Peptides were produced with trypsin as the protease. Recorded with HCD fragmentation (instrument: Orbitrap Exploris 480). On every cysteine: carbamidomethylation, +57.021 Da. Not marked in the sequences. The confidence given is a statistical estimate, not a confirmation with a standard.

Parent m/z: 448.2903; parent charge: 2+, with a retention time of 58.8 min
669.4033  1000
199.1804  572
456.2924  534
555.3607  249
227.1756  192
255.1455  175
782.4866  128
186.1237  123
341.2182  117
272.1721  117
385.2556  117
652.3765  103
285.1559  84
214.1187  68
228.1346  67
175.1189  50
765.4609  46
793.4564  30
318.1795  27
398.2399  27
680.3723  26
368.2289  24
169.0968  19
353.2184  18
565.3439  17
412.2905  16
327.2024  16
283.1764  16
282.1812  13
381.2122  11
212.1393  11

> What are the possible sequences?
1. LLNVALPR (confidence 99%)

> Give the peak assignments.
[(175.12, "y1"), (272.17, "y2"), (385.26, "y3"), (456.29, "y4"), (555.36, "y5"), (669.40, "y6"), (782.49, "y7"), (227.18, "b2"), (341.22, "b3"), (255.15, "y2-NH3"), (368.23, "y3-NH3"), (652.38, "y6-NH3"), (765.46, "y7-NH3"), (199.18, "a2"), (186.12, "int(NV-CO)"), (214.12, "int(NV)"), (228.13, "int(LN)"), (282.18, "int(ALP)"), (285.16, "int(NVA)"), (327.20, "int(LNV)"), (398.24, "int(LNVA)")]

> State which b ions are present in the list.
b2 and b3.

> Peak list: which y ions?
y1, y2, y3, y4, y5, y6 and y7.

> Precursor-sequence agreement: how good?
Theory gives m/z 448.2898; the error is then +1.1 ppm.

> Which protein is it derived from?
Large ribosomal subunit protein uL5 (rplE, A0A857DH85), residues 103 to 110.